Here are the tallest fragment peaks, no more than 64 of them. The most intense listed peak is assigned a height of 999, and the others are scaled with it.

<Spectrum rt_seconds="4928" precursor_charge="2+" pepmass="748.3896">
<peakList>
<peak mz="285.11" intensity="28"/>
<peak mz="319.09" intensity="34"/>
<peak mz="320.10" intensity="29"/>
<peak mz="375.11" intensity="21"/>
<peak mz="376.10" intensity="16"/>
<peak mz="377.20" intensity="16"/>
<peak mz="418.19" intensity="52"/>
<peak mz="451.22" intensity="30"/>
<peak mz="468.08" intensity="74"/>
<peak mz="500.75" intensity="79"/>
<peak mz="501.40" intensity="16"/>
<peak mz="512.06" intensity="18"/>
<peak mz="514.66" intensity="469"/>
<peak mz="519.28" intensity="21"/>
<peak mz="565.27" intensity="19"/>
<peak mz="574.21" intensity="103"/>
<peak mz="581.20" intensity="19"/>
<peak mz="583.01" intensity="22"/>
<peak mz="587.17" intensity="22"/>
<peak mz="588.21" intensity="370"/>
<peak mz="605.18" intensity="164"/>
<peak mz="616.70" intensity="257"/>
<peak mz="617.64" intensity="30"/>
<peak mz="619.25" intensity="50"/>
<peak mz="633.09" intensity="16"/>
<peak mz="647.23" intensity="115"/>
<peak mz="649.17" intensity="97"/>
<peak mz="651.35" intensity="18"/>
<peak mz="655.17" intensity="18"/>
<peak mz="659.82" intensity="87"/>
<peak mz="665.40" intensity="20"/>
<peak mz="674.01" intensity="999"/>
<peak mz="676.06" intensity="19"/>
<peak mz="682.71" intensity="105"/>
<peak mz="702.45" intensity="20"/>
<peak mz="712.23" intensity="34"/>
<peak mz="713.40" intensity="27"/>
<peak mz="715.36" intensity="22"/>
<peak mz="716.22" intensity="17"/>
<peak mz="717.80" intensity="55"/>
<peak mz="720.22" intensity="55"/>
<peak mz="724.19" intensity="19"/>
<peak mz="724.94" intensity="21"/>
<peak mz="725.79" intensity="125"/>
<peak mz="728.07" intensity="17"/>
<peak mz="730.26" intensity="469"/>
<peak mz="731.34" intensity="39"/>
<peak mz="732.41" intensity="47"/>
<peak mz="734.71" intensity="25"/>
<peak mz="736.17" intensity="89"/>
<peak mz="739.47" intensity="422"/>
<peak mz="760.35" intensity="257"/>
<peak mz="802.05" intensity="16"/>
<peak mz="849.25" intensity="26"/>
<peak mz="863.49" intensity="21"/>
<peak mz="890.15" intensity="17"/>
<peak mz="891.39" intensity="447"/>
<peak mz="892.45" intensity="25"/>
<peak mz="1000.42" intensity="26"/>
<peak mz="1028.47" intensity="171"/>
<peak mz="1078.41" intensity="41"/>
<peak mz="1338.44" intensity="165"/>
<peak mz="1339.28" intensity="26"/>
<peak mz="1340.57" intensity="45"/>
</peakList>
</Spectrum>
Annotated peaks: 468.08: y4, 605.18: y5 +H, 736.17: y6 +M, 849.25: y7 +I, 1078.41: y10 +TGA, 418.19: b1 +[TMTpro]-L, 519.28: b2 +T, 647.23: b4 +GA, 760.35: b5 +I, 891.39: b6 +M, 1028.47: b7 +H, 514.66: b7^2+, 588.21: b8^2+ +F, 616.70: b9^2+ +G, 674.01: b10^2+ +N, 587.17: y5-18, 619.25: a4, 732.41: a5, 863.49: a6, 1000.42: a7, 739.47: p-18^2+, 892.45: b6 isotope
Best hit: [TMTpro]-LTGAIMHFGNM
Match probability: 99%
Modifications: a TMTpro tag on the N-terminus
Elemental formula: C60[13C]7H107N15[15N]2O17S2
Bonds covered: 9 of 10
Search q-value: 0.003
Termini: one end was not made by the enzyme
Residues whose order the peaks leave open: G3-A4

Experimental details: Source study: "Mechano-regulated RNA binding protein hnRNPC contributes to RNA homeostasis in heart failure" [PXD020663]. Sample organism: Homo sapiens. The protease used was trypsin. Fragmentation was carried out by CID, with Orbitrap Fusion Lumos as the instrument. Expect fragment mass errors of up to 0.5 m/z.